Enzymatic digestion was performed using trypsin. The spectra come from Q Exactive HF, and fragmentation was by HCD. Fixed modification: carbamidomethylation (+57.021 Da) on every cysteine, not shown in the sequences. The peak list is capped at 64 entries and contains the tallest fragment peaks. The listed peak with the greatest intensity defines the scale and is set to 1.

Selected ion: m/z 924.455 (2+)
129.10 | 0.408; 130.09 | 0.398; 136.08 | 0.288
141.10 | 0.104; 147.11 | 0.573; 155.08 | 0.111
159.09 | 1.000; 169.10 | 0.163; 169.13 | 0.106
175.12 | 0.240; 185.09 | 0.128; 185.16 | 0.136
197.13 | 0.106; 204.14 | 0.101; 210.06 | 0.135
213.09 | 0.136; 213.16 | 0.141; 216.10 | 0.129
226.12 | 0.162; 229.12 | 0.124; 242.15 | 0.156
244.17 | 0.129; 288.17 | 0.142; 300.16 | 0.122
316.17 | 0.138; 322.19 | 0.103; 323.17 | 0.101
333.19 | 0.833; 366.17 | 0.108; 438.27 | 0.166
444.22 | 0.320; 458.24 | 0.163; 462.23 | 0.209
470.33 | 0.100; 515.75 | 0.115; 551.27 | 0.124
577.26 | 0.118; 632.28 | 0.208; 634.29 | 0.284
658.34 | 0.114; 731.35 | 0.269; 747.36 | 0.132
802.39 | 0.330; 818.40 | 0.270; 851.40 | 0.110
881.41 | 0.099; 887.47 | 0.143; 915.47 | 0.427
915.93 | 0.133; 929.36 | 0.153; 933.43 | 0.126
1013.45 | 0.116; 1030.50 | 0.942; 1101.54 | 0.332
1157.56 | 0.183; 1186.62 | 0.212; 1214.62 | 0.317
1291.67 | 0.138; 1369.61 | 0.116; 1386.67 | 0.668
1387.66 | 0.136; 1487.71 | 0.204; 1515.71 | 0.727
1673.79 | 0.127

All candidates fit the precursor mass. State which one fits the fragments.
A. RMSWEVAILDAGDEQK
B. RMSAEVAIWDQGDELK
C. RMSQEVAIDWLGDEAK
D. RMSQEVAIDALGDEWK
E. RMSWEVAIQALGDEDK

(D)
Matched b and y ion counts: 2 for A, 2 for B, 12 for C, 21 for D and 4 for E.

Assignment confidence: confident
Peak annotations: 129.10 [y1-18] | 130.09 [y1-17] | 147.11 [y1] | 159.09 [imm W] | 216.10 [SQ internal] | 229.12 [EV internal] | 242.15 [ALG internal] | 300.16 [EVA internal] | 316.17 [y2-17] | 333.19 [y2] | 444.22 [y3-18] | 458.24 [b8^2+] | 462.23 [y3] | 515.75 [b9^2+] | 551.27 [b10^2+] | 577.26 [y4] | 632.28 [b5] | 634.29 [y5] | 731.35 [b6] | 747.36 [y6] | 802.39 [b7] | 818.40 [y7] | 851.40 [b15^2+] | 915.47 [b8] | 915.93 [prec-17^2+] | 933.43 [y8] | 1030.50 [b9] | 1101.54 [b10] | 1186.62 [a11] | 1214.62 [b11] | 1386.67 [b13] | 1487.71 [a14] | 1515.71 [b14] | 1673.79 [y15-18]